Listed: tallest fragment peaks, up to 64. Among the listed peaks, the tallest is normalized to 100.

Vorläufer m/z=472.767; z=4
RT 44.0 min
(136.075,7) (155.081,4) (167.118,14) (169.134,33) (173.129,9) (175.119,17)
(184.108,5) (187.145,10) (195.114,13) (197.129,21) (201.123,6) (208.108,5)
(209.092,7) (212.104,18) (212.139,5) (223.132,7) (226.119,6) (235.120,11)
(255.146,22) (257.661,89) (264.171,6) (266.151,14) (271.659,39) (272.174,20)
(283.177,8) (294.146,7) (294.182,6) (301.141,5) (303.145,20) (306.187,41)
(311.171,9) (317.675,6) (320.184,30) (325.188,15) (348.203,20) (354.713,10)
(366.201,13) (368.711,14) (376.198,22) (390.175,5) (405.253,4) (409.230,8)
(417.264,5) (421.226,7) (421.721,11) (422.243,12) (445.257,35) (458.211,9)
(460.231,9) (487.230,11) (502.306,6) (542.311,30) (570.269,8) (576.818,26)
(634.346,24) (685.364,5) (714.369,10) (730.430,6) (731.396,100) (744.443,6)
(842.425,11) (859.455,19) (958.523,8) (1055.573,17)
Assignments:
- y1 +R, 175.119
- y2 +P, 272.174
- y3 +H, 409.230
- y5 +PQ, 634.346
- y5^2+, 317.675
- y6 +P, 731.396
- y6^2+, 366.201
- y7 +Q, 859.455
- y8 +V, 958.523
- y9 +P, 1055.573
- y10^2+ +P, 576.818
- b3 +PLH, 348.203
- b4 +P, 445.257
- b4^2+, 223.132
- b5 +P, 542.311
- b5^2+, 271.659
- b6^2+ +P, 320.184
- b7^2+ +P, 368.711
- y2-NH3, 255.146
- y6-NH3, 714.369
- y7-NH3, 842.425
- y7-NH3^2+, 421.721
- a4, 417.264
- internal PP-CO, 167.118
- internal PV-CO, 169.134
- internal PP, 195.114
- internal PV, 197.129
- internal QP, 226.119
- internal HP, 235.120
- internal PPV, 294.182
- internal PVQ, 325.188
- internal PPVQ, 422.243
- internal PPQH, 460.231
Candidate: PLHPPPPPPVQPPQHPR
Confidence in the match: confident
PTMs: none
Molecular formula: C89H134N26O20
Intensity explained: 63%
Backbone bonds with an ion: 13 of 16
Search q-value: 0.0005
Protein: Apoptotic chromatin condensation inducer in the nucleus (ACIN1, Q9UKV3)
Position in protein: 1116-1132

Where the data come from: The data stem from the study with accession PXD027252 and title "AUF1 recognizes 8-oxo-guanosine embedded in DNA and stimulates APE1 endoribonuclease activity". Organism of origin: Homo sapiens. Proteolytic enzyme: trypsin. Fragmentation: HCD; instrument: Q Exactive.